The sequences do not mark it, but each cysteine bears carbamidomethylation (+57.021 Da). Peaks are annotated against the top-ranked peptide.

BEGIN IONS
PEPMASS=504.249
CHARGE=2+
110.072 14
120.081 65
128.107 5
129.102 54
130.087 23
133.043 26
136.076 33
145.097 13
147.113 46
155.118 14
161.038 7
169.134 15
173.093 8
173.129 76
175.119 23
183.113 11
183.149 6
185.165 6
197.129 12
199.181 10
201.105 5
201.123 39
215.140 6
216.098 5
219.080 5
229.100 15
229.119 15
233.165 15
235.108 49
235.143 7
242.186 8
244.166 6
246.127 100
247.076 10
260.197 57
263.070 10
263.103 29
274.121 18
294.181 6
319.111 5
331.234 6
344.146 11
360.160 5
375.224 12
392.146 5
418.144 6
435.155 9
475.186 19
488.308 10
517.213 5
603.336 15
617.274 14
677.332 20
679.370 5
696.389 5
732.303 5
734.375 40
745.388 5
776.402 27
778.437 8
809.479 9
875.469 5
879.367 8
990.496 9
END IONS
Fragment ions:
* 246.127 = a2
* 260.197 = y2
* 129.102 = y1-H2O
* 147.113 = y1
* 734.375 = y6
* 133.043 = a1
* 130.087 = y1-NH3
* 475.186 = internal-MDLD
* 274.121 = b2
* 603.336 = y5
* 375.224 = y3
* 344.146 = internal-DLD
* 488.308 = y4
* 242.186 = y2-H2O
* 360.160 = internal-LMD
Assignment: CLMDLDLK
P(correct): 99%
Matched intensity: 39%; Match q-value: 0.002; Neutral mass: 1006.483 Da; Order not shown by the fragments: C1-L2

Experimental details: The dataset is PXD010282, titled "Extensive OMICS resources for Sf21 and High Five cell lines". The study's record names Spodoptera frugiperda and Trichoplusia ni. Sample details: strain: Sf21; material: cells; extract: tryptic peptides, high pH reversed-phase prefractionated; method: MaxQuant Andromeda peak list, HCD FTMS. Proteins were digested with trypsin. Fragment m/z values are singly charged equivalents where a charge could be assigned, and as recorded otherwise.